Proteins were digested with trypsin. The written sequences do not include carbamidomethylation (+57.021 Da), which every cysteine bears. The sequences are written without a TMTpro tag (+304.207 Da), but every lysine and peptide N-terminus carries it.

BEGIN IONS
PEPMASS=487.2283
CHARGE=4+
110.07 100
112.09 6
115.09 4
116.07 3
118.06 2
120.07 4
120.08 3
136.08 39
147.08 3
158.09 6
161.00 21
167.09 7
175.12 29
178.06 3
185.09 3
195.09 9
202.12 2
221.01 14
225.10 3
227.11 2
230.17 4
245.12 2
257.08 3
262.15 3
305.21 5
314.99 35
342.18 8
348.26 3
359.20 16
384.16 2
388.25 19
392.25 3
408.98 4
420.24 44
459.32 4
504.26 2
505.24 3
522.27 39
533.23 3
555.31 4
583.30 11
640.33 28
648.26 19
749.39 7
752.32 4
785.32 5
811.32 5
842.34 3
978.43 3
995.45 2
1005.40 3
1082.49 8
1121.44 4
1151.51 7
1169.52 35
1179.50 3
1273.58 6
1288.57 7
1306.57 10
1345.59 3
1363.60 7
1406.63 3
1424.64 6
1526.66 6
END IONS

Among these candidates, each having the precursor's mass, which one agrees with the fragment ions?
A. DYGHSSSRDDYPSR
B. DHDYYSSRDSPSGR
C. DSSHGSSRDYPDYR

Candidate A. b and y ions that find a matching peak: 15 for A, 3 for B and 3 for C.

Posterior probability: 99%
Assigned peaks:
110.07 Imm-H
420.24 b1
136.08 Imm-Y
522.27 y4
1169.52 y10
175.12 y1
640.33 b3
359.20 y3
583.30 b2
1306.57 y11
195.09 int(GH)
342.18 y3-NH3
1082.49 y9
1363.60 y12
1288.57 y11-H2O
167.09 int(GH-CO)
1151.51 y10-H2O
112.09 Imm-R-NH3
1424.64 b10
158.09 y1-NH3
1526.66 y13
305.21 intact tag
752.32 y6
555.31 a2
392.25 a1
225.10 int(HS)
533.23 y9-NH3++
1345.59 y12-H2O
1406.63 b10-H2O
262.15 y2
505.24 y4-NH3
978.43 y8-NH3
185.09 int(PS)
245.12 y2-NH3
504.26 y4-H2O
995.45 y8